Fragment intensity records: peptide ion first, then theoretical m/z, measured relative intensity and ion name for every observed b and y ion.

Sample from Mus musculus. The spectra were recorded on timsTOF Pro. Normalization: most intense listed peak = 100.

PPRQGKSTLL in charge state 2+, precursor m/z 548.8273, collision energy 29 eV
664.389 49% "b6"
746.441 94% "y7"
751.421 67% "b7"
852.469 100% "b8"
902.542 100% "y8"
999.595 68% "y9"

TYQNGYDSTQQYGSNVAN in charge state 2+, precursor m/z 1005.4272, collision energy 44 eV
303.166 29% "y3"
393.177 24% "b3"
417.209 30% "y4"
504.241 33% "y5"
507.220 33% "b4"
561.263 44% "y6"
564.241 41% "b5"
724.326 100% "y7"
727.305 35% "b6"
842.332 38% "b7"
852.385 33% "y8"
929.364 21% "b8"
980.443 14% "y9"
1030.411 29% "b9"
1081.491 12% "y10"

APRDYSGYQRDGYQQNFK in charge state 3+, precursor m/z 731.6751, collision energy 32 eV
408.224 65% "y3"
536.283 9% "y4"
597.786 63% "b10++"
655.300 100% "b11++"
683.810 46% "b12++"
690.321 56% "b6"
752.352 41% "y12++"
829.371 85% "b14++"
884.426 10% "y7"
893.401 45% "b15++"
910.405 30% "b8"
950.422 65% "b16++"
1023.956 43% "b17++"

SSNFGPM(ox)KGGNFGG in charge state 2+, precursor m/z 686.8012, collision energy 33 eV
451.194 81% "y5"
508.215 77% "y6"
590.257 83% "b6"
636.310 100% "y7"
880.398 52% "y9"
937.420 78% "y10"
1084.488 94% "y11"

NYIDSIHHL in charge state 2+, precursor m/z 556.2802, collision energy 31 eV
391.198 21% "b3"
406.220 47% "y3"
506.225 9% "b4"
519.304 9% "y4"
593.257 7% "b5"
606.336 28% "y5"
706.341 18% "b6"
721.363 100% "y6"
834.447 81% "y7"
843.400 11% "b7"
997.510 12% "y8"

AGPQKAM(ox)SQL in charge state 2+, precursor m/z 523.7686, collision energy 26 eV
347.193 66% "y3"
553.309 82% "b6"
565.265 63% "y5"
693.360 82% "y6"
700.345 65% "b7"
787.377 72% "b8"
821.419 100% "y7"
915.435 84% "b9"
918.471 90% "y8"
975.493 53% "y9"

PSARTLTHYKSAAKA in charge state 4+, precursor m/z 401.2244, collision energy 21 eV
360.224 62% "y4"
432.738 100% "b8++"
447.256 60% "y5"
575.351 41% "y6"
621.833 87% "b11++"
657.352 41% "b12++"
727.410 76% "b7"
738.414 53% "y7"